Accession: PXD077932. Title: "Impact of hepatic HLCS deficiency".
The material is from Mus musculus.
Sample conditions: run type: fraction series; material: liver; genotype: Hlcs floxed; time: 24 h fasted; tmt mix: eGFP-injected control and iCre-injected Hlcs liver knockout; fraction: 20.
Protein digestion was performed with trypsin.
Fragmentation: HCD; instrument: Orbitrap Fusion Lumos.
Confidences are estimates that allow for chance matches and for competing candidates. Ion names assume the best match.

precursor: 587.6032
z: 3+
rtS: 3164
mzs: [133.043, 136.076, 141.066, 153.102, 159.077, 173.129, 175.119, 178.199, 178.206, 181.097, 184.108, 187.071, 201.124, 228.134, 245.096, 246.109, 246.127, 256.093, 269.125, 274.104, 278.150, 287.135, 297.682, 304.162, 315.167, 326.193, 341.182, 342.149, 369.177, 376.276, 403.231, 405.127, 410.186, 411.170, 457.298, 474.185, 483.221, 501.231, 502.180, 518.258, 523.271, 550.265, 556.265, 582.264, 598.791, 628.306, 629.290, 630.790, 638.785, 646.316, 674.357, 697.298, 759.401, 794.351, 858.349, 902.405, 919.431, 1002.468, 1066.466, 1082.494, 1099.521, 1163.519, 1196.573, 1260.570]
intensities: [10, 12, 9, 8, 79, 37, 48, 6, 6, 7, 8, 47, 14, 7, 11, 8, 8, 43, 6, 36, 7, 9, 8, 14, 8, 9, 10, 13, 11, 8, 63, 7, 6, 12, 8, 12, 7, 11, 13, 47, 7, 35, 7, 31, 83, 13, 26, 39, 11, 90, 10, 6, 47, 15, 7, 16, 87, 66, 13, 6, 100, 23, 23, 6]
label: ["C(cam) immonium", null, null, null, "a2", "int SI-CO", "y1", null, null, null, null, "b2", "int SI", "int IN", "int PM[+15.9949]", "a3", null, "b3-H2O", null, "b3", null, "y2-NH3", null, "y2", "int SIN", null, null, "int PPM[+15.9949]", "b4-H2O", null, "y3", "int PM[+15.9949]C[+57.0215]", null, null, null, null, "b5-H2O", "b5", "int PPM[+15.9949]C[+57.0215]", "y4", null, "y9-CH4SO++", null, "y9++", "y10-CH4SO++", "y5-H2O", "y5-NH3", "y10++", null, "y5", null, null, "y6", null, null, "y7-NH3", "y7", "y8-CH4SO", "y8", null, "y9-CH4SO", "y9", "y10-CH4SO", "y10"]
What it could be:
1) DASINPPM[+15.9949]C[+57.0215]LQDVER | 98%
Chemical formula: C71H117N21O27S2
Calculated monoisotopic mass: 1759.7869 Da
Precursor mass error: +0.5 ppm
Matched intensity: 85%
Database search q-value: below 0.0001
Protein: Carboxylesterase 3A (Ces3a, Q63880)
Protein positions: 92-106
Species: Mus musculus
Measured neutral mass: 1759.788 Da